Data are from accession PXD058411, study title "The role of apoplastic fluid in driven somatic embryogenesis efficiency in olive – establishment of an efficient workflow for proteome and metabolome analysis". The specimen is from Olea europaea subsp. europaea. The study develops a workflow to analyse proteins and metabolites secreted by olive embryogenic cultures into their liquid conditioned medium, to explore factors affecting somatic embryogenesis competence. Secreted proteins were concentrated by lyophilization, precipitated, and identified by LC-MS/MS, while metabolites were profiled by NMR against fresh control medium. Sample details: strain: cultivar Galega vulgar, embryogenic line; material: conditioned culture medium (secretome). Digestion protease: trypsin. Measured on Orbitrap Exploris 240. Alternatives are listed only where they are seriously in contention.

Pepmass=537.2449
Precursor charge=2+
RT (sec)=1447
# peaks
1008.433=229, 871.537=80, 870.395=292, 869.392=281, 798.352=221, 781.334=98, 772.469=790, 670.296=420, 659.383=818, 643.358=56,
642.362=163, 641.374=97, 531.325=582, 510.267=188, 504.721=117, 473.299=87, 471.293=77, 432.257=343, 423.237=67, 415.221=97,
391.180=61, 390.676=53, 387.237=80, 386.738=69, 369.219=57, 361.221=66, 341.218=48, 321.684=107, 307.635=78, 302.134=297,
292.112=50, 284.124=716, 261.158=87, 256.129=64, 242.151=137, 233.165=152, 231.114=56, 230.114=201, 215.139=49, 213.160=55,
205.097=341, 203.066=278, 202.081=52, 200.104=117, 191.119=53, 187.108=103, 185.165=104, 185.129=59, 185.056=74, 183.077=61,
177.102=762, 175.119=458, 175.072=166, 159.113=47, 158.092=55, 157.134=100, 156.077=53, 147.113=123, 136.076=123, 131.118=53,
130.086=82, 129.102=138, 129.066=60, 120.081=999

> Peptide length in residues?
9 residues long.

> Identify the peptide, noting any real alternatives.
GFAQC[Carbamidomethyl]STFR
Est. probability: 0.99

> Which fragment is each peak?
175.119 (y1+); 423.237 (y3+); 510.267 (y4+); 670.296 (y5+); 798.352 (y6+); 869.392 (y7+); 205.097 (b2+); 158.092 (y1-NH3+); 781.334 (y6-NH3+); 390.676 (y6-H2O++); 177.102 (a2+); 120.081 (Imm-F); 870.395 (y7+ isotope)

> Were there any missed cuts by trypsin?
Missed sites: 0.

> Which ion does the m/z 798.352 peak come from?
The peak at m/z 798.352 is assigned to y6+, which represents the last 6 residues (QCSTFR), charge 1+.

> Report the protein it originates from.
Peroxidase (OLEA9_A000398, A0A8S0QYF1), residues 195 to 203.

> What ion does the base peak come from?
m/z 120.081: Imm-F, the immonium ion of phenylalanine.